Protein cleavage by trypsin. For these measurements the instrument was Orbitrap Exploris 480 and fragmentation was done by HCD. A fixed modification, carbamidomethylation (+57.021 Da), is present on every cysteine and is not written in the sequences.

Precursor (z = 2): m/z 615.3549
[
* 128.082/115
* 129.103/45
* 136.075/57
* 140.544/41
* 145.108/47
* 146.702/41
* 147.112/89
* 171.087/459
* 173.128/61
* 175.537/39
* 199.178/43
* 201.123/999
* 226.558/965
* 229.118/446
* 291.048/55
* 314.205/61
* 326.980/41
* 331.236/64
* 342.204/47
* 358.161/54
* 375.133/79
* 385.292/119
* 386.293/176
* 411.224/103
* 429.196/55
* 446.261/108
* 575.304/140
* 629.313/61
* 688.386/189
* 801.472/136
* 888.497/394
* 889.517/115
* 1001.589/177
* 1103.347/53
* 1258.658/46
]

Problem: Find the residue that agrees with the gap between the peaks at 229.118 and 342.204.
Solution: A difference of 113.086 is observed; it matches leucine or isoleucine (L/I), residue mass 113.084.

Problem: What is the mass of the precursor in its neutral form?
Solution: It comes to 1228.695 Da, via (m/z − 1.00728) × 2.

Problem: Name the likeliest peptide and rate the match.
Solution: DIISILEDAIK
Probability: 99%

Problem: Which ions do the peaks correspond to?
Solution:
129.103 y1-H2O
147.112 y1
201.123 a2
229.118 b2
314.205 a3
331.236 y3
342.204 b3
358.161 internal LED
411.224 b4-H2O
429.196 internal LEDA
446.261 y4
575.304 y5
688.386 y6
801.472 y7
888.497 y8
1001.589 y9